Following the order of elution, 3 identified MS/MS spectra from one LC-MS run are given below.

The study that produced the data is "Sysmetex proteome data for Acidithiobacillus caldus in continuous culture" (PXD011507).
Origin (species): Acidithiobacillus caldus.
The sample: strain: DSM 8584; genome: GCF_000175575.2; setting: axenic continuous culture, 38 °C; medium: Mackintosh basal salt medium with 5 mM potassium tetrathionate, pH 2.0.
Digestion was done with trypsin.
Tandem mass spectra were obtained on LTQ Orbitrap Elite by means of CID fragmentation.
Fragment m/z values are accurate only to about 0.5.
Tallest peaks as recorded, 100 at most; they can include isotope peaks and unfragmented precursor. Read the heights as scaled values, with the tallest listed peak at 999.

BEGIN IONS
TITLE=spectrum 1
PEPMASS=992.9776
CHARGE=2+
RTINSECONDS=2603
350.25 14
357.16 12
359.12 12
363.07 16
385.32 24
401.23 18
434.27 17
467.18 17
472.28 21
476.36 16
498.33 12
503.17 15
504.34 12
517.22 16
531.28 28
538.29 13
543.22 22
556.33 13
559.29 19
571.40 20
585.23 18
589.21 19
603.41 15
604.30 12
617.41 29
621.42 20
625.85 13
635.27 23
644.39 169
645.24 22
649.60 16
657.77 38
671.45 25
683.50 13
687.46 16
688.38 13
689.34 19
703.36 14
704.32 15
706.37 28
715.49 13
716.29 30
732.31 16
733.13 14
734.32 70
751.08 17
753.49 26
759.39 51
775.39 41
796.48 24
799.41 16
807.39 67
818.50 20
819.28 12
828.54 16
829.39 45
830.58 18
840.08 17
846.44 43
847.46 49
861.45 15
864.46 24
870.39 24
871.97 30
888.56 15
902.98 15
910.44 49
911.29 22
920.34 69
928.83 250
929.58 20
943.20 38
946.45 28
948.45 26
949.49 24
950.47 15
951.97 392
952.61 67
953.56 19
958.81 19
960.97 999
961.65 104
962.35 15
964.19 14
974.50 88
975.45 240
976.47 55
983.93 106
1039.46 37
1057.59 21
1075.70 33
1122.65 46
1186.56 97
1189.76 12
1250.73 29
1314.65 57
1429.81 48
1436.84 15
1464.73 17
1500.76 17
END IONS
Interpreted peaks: 796.48 y_7 | 910.44 y_8 | 1039.46 y_9 | 1186.56 y_10 | 1314.65 y_11 | 1429.81 y_12 | 807.39 y_14²⁺ | 871.97 y_15²⁺ | 928.83 y_16²⁺ | 671.45 b_6 | 946.45 b_8 | 1075.70 b_9 | 1057.59 b_9-H2O | 983.93 precursor-H2O²⁺ | 911.29 y_8+i
Best match: EIELADKFENM[Oxidation]GAQM[Oxidation]VK
Confidence: 99%
Modified residues: oxidation on M11 and oxidation on M15 | Formula: C84H137N21O30S2 | Precursor neutral mass: 1983.941 Da

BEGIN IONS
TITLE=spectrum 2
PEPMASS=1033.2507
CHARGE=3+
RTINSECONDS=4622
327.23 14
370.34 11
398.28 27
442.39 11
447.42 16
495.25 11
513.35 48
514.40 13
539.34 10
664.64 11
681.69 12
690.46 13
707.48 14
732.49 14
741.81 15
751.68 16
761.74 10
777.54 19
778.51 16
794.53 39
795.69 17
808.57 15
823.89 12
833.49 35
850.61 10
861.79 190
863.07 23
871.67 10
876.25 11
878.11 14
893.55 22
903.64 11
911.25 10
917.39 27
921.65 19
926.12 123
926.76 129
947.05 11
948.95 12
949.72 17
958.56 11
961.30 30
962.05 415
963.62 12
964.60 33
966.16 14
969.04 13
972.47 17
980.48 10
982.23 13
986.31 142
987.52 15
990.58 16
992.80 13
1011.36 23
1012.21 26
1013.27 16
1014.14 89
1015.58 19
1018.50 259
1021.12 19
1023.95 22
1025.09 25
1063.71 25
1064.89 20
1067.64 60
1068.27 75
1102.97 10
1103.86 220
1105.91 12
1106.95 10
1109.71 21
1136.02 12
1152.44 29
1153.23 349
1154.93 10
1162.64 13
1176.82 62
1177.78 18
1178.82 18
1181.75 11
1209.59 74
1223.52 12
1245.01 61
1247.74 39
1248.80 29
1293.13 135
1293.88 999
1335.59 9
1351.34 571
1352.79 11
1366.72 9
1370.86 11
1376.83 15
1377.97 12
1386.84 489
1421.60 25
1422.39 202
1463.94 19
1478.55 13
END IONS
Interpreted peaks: 861.79 y_17²⁺ | 926.12 y_18²⁺ | 1018.50 y_20²⁺ | 1067.64 y_21²⁺ | 1209.59 y_24²⁺ | 1245.01 y_25²⁺ | 1293.13 y_26²⁺ | 986.31 y_30³⁺ | 398.28 b_5 | 513.35 b_6 | 794.53 b_9 | 893.55 b_10 | 964.60 b_11 | 1063.71 b_12 | 1176.82 b_13 | 1247.74 b_14 | 514.40 b_6+i | 795.69 b_9+i | 1064.89 b_12+i | 1177.78 b_13+i | 1248.80 b_14+i
Best match: AALAADPAIVAVLAEPIQGEGGVRPAPAGFLR
Confidence: 90%
Modified residues: none | Formula: C140H229N39O40 | Precursor neutral mass: 3096.730 Da

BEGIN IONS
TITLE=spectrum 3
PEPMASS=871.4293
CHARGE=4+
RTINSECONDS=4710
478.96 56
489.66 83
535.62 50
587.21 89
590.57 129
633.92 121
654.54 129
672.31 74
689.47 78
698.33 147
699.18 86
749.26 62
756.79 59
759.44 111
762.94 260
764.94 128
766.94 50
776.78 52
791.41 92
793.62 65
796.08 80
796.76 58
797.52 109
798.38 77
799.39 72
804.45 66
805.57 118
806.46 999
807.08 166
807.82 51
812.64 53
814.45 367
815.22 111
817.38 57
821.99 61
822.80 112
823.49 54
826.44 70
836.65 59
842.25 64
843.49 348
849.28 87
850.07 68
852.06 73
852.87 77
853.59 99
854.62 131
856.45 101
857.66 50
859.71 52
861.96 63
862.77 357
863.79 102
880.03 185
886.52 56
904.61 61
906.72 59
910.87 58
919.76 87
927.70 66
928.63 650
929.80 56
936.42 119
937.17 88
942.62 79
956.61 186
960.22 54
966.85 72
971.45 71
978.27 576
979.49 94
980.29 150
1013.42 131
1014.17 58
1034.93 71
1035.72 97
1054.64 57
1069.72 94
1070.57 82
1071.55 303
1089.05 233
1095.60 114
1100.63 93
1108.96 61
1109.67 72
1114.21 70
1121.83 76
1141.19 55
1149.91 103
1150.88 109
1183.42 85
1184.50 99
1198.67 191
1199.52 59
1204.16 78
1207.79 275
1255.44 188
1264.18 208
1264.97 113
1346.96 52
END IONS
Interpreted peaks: 654.54 y_6 | 791.41 y_7 | 489.66 y_9²⁺ | 590.57 y_11²⁺ | 633.92 y_12²⁺ | 806.46 y_15²⁺ | 928.63 y_17²⁺ | 978.27 y_18²⁺ | 1121.83 y_21²⁺ | 1207.79 y_23²⁺ | 1264.18 y_24²⁺ | 587.21 b_6 | 843.49 b_9 | 956.61 b_10 | 1069.72 b_11 | 1184.50 b_12 | 814.45 b_17²⁺ | 880.03 b_18²⁺ | 980.29 b_20²⁺ | 826.44 b_9-NH3 | 1035.72 b_21-H2O²⁺ | 805.57 b_17-H2O²⁺ or y_23³⁺
Best match: AEATDVANAILDGTDAVMLSEESAMGEHPVLAVR
Confidence: 99%
Modified residues: none | Formula: C146H240N40O54S2 | Precursor neutral mass: 3481.688 Da